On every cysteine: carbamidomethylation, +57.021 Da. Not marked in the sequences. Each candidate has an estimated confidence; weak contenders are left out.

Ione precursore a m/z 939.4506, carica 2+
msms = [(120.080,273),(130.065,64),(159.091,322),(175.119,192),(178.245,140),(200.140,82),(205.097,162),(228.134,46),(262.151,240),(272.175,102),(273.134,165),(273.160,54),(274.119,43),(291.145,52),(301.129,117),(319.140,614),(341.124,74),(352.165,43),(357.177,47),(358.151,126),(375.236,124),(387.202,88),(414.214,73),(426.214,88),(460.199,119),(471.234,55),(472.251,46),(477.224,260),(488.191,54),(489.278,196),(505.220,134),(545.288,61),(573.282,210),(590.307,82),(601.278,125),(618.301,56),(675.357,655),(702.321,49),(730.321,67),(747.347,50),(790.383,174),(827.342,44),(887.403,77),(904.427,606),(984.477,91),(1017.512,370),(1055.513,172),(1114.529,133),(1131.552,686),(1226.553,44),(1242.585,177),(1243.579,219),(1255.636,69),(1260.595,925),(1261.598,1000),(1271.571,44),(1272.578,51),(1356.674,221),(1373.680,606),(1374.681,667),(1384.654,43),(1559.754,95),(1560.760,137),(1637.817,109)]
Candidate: FGNWLENLNDWNLSR (99%)
Chemical formula: C85H120N24O25
Theoretical neutral mass: 1876.8856 Da
Mass error: +0.5 ppm
Backbone bonds with an ion: 13 of 14
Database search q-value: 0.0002
Protein match: Isoleucine--tRNA ligase (ileS, A0AAD1BKA8)
Position in protein: 568-582
Precursor neutral mass: 1876.887 Da
Order taken from the database: F1-G2
Fragment annotation:
ion	m/z
y10 M+1	1261.60
y10	1260.60
y9	1131.55
y11 M+1	1374.68
y5	675.36
b3	319.14
y7	904.43
y11	1373.68
y8	1017.51
W immonium	159.09
F immonium	120.08
a4	477.22
y2	262.15
y10-NH3	1243.58
y4	489.28
y1	175.12
y10-H2O	1242.59
y6	790.38
b2	205.10
y12 M+1	1560.76
b4	505.22
y9-NH3	1114.53
int. GNW	358.15
b5-NH3	601.28
y3	375.24
b3-H2O	301.13
y12	1559.75
int. NL-CO	200.14
a5	590.31
y7-NH3	887.40
int. NWL	414.21
b6-NH3	730.32
b5	618.30
int. GNWL	471.23
b4-NH3	488.19
a3	291.15
b6	747.35
int. LEN	357.18
y4-NH3	472.25
int. NL	228.13

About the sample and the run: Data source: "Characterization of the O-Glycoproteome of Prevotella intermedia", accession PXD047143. Origin (species): Prevotella intermedia ATCC 25611 = DSM 20706. Sample conditions: strain: ATCC 25611. Proteins were proteolysed with trypsin. Instrument used: Orbitrap Fusion Lumos. Fragmentation used: HCD.